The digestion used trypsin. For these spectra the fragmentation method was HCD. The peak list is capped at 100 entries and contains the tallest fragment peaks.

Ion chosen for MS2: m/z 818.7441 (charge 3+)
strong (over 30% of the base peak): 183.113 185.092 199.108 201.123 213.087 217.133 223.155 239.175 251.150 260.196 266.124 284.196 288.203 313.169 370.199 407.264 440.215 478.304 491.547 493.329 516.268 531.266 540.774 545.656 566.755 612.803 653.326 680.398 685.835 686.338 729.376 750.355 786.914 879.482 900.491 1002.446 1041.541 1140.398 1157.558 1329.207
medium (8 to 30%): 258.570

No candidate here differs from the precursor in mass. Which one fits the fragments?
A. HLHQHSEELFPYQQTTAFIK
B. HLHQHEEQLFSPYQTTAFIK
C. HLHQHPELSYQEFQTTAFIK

The answer is HLHQHPELSYQEFQTTAFIK, option C.

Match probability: 0.99
Peak assignments:
260.20 → y2 +IK
407.26 → y3 +F
478.30 → y4 +A
680.40 → y6 +TT
251.15 → b2 +HL
516.27 → b4 +HQ
653.33 → b5 +H
440.22 → b7^2+ +PE
685.84 → b11^2+
750.36 → b12^2+ +E
370.20 → b3-18
531.27 → b9-18^2+
612.80 → b10-18^2+
223.16 → a2
183.11 → int. LS-18
201.12 → int. LS
266.12 → int. HQ
686.34 → b11^2+ isotope